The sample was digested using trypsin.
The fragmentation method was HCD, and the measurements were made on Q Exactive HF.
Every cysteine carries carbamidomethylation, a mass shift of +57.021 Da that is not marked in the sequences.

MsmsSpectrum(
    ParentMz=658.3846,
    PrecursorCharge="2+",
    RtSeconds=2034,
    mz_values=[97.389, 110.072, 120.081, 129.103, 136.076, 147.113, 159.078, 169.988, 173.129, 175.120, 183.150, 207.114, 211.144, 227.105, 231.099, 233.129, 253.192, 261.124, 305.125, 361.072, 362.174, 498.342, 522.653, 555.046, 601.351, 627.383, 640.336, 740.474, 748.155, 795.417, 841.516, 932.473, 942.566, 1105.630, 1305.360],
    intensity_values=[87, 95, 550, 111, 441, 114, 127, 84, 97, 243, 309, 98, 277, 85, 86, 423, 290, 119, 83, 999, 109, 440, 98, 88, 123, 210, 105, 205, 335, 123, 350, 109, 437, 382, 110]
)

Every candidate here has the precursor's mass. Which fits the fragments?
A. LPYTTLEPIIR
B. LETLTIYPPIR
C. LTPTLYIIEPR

A, that is, LPYTTLEPIIR.

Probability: 99%
Matched peaks: [(136.076, "Imm-Y"), (175.120, "y1"), (183.150, "a2"), (211.144, "b2"), (227.105, "int(EP)"), (233.129, "int(PY-CO)"), (261.124, "int(PY)"), (362.174, "int(PYT)"), (498.342, "y4"), (627.383, "y5"), (740.474, "y6"), (841.516, "y7"), (942.566, "y8"), (1105.630, "y9")]